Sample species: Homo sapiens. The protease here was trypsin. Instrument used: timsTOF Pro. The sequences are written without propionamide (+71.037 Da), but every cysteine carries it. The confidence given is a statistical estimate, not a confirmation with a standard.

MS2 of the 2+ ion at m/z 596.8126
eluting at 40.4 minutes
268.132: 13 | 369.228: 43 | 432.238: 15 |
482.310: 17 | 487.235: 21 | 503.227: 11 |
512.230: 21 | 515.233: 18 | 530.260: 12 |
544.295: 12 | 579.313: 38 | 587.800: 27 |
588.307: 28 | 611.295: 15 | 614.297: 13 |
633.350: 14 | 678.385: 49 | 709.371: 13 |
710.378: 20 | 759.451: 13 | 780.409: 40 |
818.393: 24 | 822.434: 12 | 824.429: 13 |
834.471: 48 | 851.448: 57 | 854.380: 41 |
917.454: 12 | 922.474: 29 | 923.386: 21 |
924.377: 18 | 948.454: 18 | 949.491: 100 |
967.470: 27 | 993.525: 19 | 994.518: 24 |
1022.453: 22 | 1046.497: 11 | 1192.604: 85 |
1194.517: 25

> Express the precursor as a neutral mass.
It comes to 1191.611 Da, via (m/z − 1.00728) × 2.

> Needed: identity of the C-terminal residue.
K = lysine.

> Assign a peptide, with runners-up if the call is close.
QAAAAACQLFK
Chance of being right: 99%

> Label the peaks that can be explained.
{"int. ACQL": 487.235, "precursor-H2O++": 587.800, "precursor-NH3++": 588.307, "y(5)+": 709.371, "y(6)+": 780.409, "y(7)+": 851.448, "y(8)+": 922.474, "y(9)+": 993.525, "b(10)+": 1046.497}

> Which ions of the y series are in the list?
y5, y6, y7, y8 and y9.

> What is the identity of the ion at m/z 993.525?
The peak at m/z 993.525 belongs to y(9)+, i.e. the last 9 residues (AAAACQLFK), charge 1+.

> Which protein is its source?
ATP-dependent RNA helicase DHX30 (DHX30, Q7L2E3), residues 112 to 122.

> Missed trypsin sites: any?
Missed cleavages: none.